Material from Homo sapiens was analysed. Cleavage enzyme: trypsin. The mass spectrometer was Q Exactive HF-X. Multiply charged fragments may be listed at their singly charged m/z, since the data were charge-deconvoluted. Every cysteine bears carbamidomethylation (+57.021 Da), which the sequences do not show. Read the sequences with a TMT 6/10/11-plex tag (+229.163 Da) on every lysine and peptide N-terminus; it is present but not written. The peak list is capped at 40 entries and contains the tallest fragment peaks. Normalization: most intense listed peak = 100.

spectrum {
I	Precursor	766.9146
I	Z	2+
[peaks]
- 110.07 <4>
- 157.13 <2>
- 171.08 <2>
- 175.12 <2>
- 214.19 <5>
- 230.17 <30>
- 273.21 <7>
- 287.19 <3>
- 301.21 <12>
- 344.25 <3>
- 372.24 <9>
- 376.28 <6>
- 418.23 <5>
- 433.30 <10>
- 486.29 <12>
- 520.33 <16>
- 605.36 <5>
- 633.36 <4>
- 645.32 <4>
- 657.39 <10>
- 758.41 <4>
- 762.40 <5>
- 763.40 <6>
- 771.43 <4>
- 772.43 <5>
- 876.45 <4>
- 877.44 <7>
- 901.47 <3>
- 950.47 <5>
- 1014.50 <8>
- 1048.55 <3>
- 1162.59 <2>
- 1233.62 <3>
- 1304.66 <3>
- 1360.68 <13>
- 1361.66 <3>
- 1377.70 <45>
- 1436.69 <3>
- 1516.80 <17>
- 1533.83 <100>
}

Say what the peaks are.
376.28 = y1, 433.30 = y2, 520.33 = y3, 657.39 = y4, 771.43 = y5, 301.21 = b1, 372.24 = b2, 486.29 = b3, 633.36 = b4, 762.40 = b5, 876.45 = b6, 273.21 = a1, 344.25 = a2, 605.36 = a4, 110.07 = immonium H, 230.17 = tag ion

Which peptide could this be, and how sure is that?
1. AANFENHSGK [99%]

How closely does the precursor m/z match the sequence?
Compared with the calculated m/z (766.9147), the error amounts to -0.2 ppm.

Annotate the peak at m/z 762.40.
Ion: b5. m/z: 762.40. Corresponds to the first 5 residues (AANFE), charge 1+.

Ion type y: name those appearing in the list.
y1, y2, y3, y4 and y5.

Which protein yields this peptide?
Vinculin (VCL, P18206), residues 630 to 639.